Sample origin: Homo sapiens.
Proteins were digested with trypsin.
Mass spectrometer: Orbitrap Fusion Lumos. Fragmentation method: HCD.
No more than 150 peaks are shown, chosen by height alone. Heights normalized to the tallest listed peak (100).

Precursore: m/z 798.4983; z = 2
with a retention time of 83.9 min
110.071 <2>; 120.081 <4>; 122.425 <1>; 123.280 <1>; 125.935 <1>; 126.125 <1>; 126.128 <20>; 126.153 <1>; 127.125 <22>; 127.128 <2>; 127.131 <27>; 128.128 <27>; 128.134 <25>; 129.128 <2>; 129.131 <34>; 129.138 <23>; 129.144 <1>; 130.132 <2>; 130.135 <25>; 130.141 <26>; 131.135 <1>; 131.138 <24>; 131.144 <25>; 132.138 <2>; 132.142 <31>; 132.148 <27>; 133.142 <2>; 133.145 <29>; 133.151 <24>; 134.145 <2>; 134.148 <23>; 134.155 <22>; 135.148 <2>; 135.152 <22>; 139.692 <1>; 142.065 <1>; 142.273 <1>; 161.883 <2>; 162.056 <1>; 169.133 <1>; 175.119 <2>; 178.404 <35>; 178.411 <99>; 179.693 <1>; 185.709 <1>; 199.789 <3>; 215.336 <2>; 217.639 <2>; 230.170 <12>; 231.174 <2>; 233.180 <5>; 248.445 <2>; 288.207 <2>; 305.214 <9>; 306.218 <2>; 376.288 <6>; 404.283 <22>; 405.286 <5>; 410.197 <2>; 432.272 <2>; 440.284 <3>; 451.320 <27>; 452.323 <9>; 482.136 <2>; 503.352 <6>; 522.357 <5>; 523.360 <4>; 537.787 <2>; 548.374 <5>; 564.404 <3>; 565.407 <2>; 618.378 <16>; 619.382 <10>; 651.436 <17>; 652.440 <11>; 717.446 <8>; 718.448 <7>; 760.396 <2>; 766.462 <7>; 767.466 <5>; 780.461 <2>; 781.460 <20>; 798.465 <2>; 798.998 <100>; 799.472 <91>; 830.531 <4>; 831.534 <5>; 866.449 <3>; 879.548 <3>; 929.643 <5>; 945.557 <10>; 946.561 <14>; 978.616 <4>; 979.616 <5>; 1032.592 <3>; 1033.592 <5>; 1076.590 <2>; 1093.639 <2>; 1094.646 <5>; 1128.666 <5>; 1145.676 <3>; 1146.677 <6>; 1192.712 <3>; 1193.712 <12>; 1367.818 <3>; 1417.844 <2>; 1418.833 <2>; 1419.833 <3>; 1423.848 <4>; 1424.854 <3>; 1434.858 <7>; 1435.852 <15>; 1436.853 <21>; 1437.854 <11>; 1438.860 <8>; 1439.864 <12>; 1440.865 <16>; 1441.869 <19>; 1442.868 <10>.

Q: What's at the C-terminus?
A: Lysine (K)

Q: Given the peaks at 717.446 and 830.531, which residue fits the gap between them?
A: The residue matching the gap of 113.085 is leucine or isoleucine (L/I), residue mass 113.084.

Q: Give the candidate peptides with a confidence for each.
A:
1. (tmtpro)-VVDVLDSIK(tmtpro) - almost certain, 99%

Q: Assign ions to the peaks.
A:
126.125 → tag reporter
126.128 → tag reporter
127.125 → tag reporter
127.128 → tag reporter
127.131 → tag reporter
128.128 → tag reporter
128.134 → tag reporter
129.128 → tag reporter
129.131 → tag reporter
129.138 → tag reporter
129.144 → tag reporter
130.132 → tag reporter
130.135 → tag reporter
130.141 → tag reporter
131.135 → tag reporter
131.138 → tag reporter
131.144 → tag reporter
132.138 → tag reporter
132.142 → tag reporter
132.148 → tag reporter
133.142 → tag reporter
133.145 → tag reporter
133.151 → tag reporter
134.145 → tag reporter
134.148 → tag reporter
134.155 → tag reporter
135.148 → tag reporter
135.152 → tag reporter
305.214 → intact tag
306.218 → intact tag isotope
376.288 → a1+
404.283 → b1+
405.286 → b1+ isotope
451.320 → y1+
452.323 → y1+ isotope
503.352 → b2+
564.404 → y2+
618.378 → b3+
619.382 → b3+ isotope
651.436 → y3+
652.440 → y3+ isotope
717.446 → b4+
718.448 → b4+ isotope
766.462 → y4+
767.466 → y4+ isotope
830.531 → b5+
879.548 → y5+
945.557 → b6+
978.616 → y6+
1032.592 → b7+
1093.639 → y7+
1145.676 → b8+
1192.712 → y8+

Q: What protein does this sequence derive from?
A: Carbonic anhydrase 2 (CA2, P00918), residues 159 to 167.

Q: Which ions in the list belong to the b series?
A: b1, b2, b3, b4, b5, b6, b7 and b8.

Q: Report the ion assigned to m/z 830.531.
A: Assignment for m/z 830.531: b5+, i.e. the first 5 residues (VVDVL), charge 1+.

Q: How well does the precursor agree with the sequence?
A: Calculated m/z 798.4968 implies an error of +1.8 ppm.